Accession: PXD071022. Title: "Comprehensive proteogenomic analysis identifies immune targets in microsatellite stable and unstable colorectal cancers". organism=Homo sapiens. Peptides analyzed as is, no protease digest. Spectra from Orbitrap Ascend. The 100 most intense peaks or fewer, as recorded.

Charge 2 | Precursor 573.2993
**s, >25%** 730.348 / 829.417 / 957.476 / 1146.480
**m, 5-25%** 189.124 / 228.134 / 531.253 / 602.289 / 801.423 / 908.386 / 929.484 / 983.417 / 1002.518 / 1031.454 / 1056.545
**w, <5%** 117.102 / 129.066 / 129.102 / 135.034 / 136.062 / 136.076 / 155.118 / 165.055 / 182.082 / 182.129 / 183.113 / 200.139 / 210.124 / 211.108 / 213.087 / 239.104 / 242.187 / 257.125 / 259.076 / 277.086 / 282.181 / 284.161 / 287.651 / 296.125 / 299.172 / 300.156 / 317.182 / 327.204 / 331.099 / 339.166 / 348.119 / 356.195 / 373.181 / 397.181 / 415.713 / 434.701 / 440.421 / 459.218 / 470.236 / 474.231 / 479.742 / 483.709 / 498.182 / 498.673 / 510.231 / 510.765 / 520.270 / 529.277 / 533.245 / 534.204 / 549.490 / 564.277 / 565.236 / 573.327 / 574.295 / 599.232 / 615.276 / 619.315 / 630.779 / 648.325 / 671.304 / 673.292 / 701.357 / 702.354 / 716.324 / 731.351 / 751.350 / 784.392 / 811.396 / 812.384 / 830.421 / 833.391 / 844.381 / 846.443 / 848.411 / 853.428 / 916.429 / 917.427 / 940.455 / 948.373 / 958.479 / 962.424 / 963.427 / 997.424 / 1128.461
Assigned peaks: 189.124 y2, 317.182 y3, 373.181 b3, 474.231 b4, 531.253 b5, 602.289 b6, 730.348 b7, 829.417 b8, 957.476 b9, 1056.545 b10, 299.172 y3-H2O, 300.156 y3-NH3, 257.125 b5-H2O²⁺, 812.384 b8-NH3, 940.455 b9-NH3, 470.236 b9-H2O²⁺, 574.295 a6, 702.354 a7, 801.423 a8, 929.484 a9, 129.066 GA internal, 200.139 QV-CO internal, 228.134 QV internal, 327.204 VQV internal, 356.195 QVQ internal, 731.351 b7 iso1, 830.421 b8 iso1, 958.479 b9 iso1
Putative peptide: RESTGAQVQVA (99%)
Mods: none | Formula: C46H80N16O18 | Monoisotopic mass: 1144.5836 Da | Mass error: +0.3 ppm | Intensity explained: 58% | Bonds covered: 8 of 10 | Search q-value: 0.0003 | Precursor neutral mass: 1144.584 Da